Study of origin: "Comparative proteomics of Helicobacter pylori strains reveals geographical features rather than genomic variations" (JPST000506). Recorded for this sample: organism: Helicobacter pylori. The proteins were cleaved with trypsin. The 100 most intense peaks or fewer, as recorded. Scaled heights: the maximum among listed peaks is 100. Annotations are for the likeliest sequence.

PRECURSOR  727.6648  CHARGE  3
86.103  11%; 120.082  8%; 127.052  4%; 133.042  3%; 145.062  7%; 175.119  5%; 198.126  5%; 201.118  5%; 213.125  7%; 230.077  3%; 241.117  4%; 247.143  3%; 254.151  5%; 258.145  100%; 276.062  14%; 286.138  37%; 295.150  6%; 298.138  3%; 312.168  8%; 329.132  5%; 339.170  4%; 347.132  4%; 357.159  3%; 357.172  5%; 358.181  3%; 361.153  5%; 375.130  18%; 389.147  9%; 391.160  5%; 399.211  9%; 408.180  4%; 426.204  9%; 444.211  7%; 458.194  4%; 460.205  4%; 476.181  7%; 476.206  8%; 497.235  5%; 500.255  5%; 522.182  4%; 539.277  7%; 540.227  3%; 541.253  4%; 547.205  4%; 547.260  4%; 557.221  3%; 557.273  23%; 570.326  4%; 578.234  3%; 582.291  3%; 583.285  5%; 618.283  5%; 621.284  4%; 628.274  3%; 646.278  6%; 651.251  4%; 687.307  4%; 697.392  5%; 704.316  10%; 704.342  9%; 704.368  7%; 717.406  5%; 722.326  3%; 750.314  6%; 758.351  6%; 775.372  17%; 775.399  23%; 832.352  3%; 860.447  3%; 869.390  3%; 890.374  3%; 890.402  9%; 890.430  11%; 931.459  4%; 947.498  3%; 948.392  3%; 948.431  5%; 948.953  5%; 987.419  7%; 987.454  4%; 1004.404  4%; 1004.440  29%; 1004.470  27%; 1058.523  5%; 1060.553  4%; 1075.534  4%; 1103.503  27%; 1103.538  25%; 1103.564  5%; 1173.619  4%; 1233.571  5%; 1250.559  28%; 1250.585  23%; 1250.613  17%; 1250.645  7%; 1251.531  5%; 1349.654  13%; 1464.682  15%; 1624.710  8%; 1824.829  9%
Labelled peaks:
- 175.119: y1
- 399.211: y3
- 500.255: y4
- 557.273: y5
- 704.342: y6
- 775.372: y7
- 890.402: y8
- 1004.440: y9
- 1103.538: y10
- 1250.585: y11
- 1349.654: y12
- 1464.682: y13
- 869.390: y15 2+
- 1824.829: y16
- 948.431: y17 2+
- 286.138: b2
- 357.172: b3
- 444.211: b4
- 832.352: b7
- 1624.710: b14
- 295.150: y2-NH3
- 687.307: y6-NH3
- 758.351: y7-NH3
- 987.419: y9-NH3
- 1233.571: y11-NH3
- 339.170: b3-H2O
- 426.204: b4-H2O
- 539.277: b5-H2O
- 145.062: a1
- 258.145: a2
- 230.077: int. ND
- 247.143: int. VF
- 276.062: int. C[Carbamidomethyl]D
- 361.153: int. SLC[Carbamidomethyl]
- 375.130: int. C[Carbamidomethyl]DV
- 389.147: int. LC[Carbamidomethyl]D
- 391.160: int. DAFG
- 476.181: int. SLC[Carbamidomethyl]D
- 120.082: imm. F
- 133.042: imm. C(cam)
Candidates:
* [Carbamidomethyl]-DLASLC[Carbamidomethyl]DVFVNDAFGTSHR - 70%
* D[Carbamidomethyl]LASLC[Carbamidomethyl]DVFVNDAFGTSHR - 5%
* other - 25%
Measured neutral mass: 2179.973 Da